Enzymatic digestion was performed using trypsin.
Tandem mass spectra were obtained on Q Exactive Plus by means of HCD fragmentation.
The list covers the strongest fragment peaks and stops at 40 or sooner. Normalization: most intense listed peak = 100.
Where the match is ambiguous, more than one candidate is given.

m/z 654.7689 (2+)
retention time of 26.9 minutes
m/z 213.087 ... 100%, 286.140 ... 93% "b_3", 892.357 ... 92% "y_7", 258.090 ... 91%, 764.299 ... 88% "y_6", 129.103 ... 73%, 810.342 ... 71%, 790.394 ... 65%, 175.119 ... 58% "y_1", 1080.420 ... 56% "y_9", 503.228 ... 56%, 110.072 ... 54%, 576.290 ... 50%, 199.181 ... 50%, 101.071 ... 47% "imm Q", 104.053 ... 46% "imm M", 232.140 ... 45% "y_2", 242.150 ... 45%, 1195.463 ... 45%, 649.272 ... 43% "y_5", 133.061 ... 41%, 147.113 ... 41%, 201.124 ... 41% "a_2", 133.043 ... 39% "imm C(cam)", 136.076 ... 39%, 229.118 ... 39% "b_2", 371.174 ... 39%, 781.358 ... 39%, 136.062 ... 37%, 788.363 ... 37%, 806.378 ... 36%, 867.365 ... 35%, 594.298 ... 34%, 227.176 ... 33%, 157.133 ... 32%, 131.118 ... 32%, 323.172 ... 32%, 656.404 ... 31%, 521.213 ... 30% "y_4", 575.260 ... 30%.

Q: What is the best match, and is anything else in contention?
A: IDGMQDQC(cam)EGR
How sure: 99%
Alternative assignments: none close

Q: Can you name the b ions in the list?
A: b2 and b3.